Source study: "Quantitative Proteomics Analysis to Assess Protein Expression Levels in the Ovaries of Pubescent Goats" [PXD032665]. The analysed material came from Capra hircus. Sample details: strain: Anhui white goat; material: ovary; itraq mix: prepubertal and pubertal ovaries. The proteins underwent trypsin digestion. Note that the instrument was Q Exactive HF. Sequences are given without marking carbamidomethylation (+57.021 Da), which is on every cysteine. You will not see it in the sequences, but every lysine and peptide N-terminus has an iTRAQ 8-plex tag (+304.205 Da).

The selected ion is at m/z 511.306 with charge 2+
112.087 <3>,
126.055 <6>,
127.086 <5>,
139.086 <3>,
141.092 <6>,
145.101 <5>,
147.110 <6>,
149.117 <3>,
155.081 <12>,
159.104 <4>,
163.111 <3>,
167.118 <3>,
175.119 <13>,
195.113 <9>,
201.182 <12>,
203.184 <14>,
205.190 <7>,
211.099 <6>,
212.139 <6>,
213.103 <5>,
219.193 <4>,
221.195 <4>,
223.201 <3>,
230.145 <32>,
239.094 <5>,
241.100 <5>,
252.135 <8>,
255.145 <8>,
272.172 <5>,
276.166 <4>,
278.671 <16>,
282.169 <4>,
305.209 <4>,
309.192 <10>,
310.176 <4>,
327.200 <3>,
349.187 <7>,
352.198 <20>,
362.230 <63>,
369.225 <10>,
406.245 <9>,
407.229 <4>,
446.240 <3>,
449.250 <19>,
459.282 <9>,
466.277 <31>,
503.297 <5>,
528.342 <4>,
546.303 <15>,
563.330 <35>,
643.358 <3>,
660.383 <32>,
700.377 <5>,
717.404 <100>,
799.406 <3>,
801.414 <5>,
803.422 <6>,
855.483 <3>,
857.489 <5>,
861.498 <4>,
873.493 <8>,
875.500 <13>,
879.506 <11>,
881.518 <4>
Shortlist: {"GPPPPPR": "99%"}
PTMs: only the fixed ones | Bonds covered: 6 of 6 | Neutral mass: 1020.597 Da | Residues whose order the peaks leave open: none
Matched peaks: y1 (175.119), y2 (272.172), y3 (369.225), y4 (466.277), y5 (563.330), y5++ (282.169), y6 (660.383), b2 (459.282), y2-NH3 (255.145), y3-NH3 (352.198), y4-NH3 (449.250), y5-NH3 (546.303), y6-NH3 (643.358), a3 (528.342), immonium R-NH3 (112.087)